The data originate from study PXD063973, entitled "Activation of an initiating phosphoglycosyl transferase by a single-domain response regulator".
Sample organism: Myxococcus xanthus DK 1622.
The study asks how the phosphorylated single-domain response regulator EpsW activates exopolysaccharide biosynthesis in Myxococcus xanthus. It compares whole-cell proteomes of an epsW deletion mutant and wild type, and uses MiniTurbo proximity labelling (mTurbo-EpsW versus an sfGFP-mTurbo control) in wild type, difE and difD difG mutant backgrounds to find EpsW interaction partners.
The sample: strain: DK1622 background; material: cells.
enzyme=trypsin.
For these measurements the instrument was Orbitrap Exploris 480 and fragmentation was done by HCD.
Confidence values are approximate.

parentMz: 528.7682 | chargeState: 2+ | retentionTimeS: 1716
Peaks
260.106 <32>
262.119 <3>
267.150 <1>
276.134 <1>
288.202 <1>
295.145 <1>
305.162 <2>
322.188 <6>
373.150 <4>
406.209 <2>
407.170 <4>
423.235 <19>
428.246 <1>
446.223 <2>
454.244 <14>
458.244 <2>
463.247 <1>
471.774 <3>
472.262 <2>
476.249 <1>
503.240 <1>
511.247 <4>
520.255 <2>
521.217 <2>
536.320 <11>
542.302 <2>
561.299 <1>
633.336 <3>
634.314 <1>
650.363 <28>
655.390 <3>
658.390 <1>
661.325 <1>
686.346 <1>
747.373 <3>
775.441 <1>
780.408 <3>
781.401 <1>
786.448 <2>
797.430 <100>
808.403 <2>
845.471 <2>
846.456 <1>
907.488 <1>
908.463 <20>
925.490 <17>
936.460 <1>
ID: MQFNITFR, probability 99%
Modified residues: none | Chemical formula: C48H73N13O12S | Calculated monoisotopic mass: 1055.5222 Da | Error: -0.4 ppm | Explained intensity: 84% | Bonds covered: 6 of 7 | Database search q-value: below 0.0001 | From protein: Ribosome hibernation promoting factor (yfiA, Q1DDE8) | Position in protein: 1-8 | Stretches of unproven order: F7-R8
Identified fragments: 797.43 = y(6); 260.11 = b(2); 650.36 = y(5); 908.46 = y(7)-NH3; 423.24 = y(3); 925.49 = y(7); 454.24 = y(7)-H2O^2+; 536.32 = y(4); 322.19 = y(2); 262.12 = internal FN; 780.41 = y(6)-NH3; 633.34 = y(5)-NH3; 406.21 = y(3)-NH3; 520.26 = p-NH3^2+; 305.16 = y(2)-NH3; 521.22 = b(4); 276.13 = internal QF; 463.25 = y(7)^2+; 476.25 = internal FNIT; 907.49 = y(7)-H2O